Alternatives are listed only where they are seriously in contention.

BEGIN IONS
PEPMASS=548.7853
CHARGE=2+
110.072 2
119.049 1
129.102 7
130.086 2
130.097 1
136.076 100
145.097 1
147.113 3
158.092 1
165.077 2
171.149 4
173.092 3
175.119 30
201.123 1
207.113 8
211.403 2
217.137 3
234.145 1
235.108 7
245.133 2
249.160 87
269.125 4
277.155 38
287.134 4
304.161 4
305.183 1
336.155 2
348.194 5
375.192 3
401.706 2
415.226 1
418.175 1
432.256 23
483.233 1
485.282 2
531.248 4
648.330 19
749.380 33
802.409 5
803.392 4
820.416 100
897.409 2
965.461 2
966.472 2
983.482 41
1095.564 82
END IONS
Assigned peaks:
m/z 136.076: imm. Y
m/z 145.097: int. AT-CO
m/z 158.092: y1-NH3
m/z 173.092: int. AT
m/z 175.119: y1
m/z 207.113: int. YA-CO
m/z 235.108: int. YA
m/z 249.160: a2
m/z 277.155: b2
m/z 287.134: y2-NH3
m/z 304.161: y2
m/z 336.155: int. YAT
m/z 348.194: b3
m/z 375.192: y6²⁺
m/z 401.706: y7-H2O²⁺
m/z 415.226: y3-NH3
m/z 432.256: y3
m/z 483.233: y8-H2O²⁺
m/z 648.330: y5
m/z 749.380: y6
m/z 802.409: y7-H2O
m/z 803.392: y7-NH3
m/z 820.416: y7
m/z 965.461: y8-H2O
m/z 966.472: y8-H2O isotope
m/z 983.482: y8
Match: IYATTDKER [0.99]
Formula: C47H77N13O17; Protein: Glucose-6-phosphate isomerase (pgi, P80860); Protein positions: 175-183; Taxon: Bacillus subtilis

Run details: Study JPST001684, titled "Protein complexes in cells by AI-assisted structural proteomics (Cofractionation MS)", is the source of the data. Taxon: Bacillus subtilis subsp. subtilis str. 168. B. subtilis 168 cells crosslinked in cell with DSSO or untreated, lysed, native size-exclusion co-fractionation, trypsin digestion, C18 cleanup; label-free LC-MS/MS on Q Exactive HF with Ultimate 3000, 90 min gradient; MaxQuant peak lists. The sample: strain: 168. The protease here was trypsin.